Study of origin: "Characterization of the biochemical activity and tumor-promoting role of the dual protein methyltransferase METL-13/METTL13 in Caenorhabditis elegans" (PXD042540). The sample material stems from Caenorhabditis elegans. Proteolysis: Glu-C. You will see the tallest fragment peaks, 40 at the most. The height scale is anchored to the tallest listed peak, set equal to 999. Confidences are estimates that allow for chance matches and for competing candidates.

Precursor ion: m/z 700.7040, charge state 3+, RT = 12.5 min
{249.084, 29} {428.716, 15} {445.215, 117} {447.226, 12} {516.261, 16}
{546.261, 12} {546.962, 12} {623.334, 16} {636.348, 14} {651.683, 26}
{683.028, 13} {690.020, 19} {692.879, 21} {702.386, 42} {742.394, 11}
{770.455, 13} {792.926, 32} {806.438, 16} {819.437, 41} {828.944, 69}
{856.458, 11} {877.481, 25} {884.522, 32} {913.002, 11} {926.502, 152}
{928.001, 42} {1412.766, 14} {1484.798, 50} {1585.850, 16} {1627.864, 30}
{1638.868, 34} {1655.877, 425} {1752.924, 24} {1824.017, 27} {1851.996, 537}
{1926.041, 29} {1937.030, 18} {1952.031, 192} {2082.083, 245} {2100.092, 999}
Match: SKKEPWKTSTAPAATAPVTE [high, 90%]
Theoretical neutral mass: 2099.0899 Da
Precursor error: +0.1 ppm
Backbone bonds with an ion: 8 of 19
Observed mass: 2099.090 Da
What each peak is: 2100.09 = precursor | 1852.00 = b18 | 1655.88 = b16 | 926.50 = b18^2+ | 819.44 = b16-H2O^2+ | 1638.87 = b16-NH3 | 792.93 = b15^2+ | 1627.86 = y16 | 1752.92 = b17 | 516.26 = y5 | 1412.77 = b13 | 742.39 = b14^2+ | 856.46 = y9